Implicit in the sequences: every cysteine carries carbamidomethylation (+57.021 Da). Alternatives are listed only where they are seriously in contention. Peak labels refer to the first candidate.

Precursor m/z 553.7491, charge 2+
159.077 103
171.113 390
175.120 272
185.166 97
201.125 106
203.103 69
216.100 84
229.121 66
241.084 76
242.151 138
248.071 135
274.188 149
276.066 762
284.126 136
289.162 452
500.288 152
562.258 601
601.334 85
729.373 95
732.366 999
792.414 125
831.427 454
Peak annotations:
732.37,y7+
276.07,b2+
562.26,y5+
831.43,y8+
289.16,y2+
171.11,int(GI)
175.12,y1+
242.15,int(GIA)
248.07,a2+
159.08,int(AS)
Top candidate: DCVGIASDNR, probability 0.99
Elemental formula: C42H71N15O18S | Precursor mass error: +1.3 ppm | Bond coverage: 5 of 9 | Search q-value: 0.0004 | Observed mass: 1105.484 Da | Order not shown by the fragments: D1-C2, G4-I5, A6-D8

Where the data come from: Recorded for this sample: organism: Thalassiosira pseudonana; strain: CCMP1335; material: whole cells; treatment: cobalt added (no zinc); time: log phase; medium: EDTA-buffered trace metal seawater medium. The proteins had been digested by trypsin. For these measurements the instrument was Q Exactive.